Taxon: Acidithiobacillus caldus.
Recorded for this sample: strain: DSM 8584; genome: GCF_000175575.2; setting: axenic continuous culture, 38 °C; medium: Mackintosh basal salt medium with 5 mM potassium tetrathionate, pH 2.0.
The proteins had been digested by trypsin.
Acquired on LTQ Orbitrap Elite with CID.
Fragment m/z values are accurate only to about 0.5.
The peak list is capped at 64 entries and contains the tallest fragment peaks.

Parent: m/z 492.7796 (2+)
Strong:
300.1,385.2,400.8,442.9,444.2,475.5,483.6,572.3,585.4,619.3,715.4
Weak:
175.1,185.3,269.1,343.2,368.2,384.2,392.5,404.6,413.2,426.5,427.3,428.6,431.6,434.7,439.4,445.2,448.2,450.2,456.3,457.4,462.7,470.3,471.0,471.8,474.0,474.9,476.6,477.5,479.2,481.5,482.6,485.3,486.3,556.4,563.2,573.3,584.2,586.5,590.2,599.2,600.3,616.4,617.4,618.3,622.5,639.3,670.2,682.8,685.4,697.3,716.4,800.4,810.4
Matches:
* ALDLKPGDR (prob. 0.99)
Chemical formula: C42H73N13O14; Monoisotopic mass: 983.5400 Da; Matched intensity: 42%; Protein match: Co-chaperonin GroES (groES, A0A1E7YR33); Position in protein: 56-64; Organism: Acidithiobacillus caldus; Precursor neutral mass: 983.545 Da
Matched peaks: 175.1 y1, 185.3 b2, 300.1 b3, 343.2 y6^2, 400.8 y7^2, 413.2 b4, 444.2 y4, 445.2 y4 13C, 457.4 y8^2, 483.6 precursor-H2O^2, 572.3 y5, 573.3 y5 13C, 685.4 y6, 800.4 y7, 810.4 b8